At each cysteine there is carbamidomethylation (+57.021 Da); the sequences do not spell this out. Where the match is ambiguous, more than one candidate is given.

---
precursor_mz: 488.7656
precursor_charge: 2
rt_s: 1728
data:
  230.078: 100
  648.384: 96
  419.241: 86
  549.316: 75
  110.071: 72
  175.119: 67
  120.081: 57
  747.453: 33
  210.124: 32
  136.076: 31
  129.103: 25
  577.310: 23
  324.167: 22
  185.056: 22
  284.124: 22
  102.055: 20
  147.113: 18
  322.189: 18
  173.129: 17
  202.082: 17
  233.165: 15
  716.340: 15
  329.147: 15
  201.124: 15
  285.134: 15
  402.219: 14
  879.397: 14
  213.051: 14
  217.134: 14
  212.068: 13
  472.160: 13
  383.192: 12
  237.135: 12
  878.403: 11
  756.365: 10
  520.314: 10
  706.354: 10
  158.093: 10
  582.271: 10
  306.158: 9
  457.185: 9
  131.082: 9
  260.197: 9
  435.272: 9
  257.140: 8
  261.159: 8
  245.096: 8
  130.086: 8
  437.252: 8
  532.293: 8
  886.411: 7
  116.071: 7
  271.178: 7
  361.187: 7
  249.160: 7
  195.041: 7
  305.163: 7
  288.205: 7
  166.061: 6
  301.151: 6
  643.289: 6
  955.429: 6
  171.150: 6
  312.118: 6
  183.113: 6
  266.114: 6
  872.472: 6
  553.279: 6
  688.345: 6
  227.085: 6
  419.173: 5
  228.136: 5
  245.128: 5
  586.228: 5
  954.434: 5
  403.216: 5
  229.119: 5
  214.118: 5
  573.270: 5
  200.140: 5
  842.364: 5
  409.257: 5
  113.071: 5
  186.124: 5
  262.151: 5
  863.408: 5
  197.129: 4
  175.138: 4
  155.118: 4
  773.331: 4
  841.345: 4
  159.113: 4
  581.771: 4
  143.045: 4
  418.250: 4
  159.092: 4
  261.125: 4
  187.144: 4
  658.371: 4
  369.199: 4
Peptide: DNVVNFIR
Assignment confidence: 99%
Elemental formula: C43H69N13O13
Calculated monoisotopic mass: 975.5138 Da
Backbone bonds with an ion: 6 of 7
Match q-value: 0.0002
Fragment matches: 120.081 (F immonium), 158.093 (y1-NH3+), 175.119 (y1+), 202.082 (a2+), 212.068 (b2-H2O+), 213.051 (b2-NH3+), 230.078 (b2+), 271.178 (y2-NH3+), 288.205 (y2+), 301.151 (a3+), 312.118 (b3-NH3+), 329.147 (b3+), 361.187 (internal-VNF), 418.250 (y3-NH3+), 435.272 (y3+), 532.293 (y4-NH3+), 549.316 (y4+), 648.384 (y5+), 747.453 (y6+)

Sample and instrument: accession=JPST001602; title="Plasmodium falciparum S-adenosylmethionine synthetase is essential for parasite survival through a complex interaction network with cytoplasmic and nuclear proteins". The sample: organism: Plasmodium falciparum; strain: NF54; extract: streptavidin pull-down of biotinylated proteins; method: nanoLC-MS/MS Orbitrap Exploris 480 DDA positive mode. Protease used: trypsin. How were the ions fragmented? By HCD.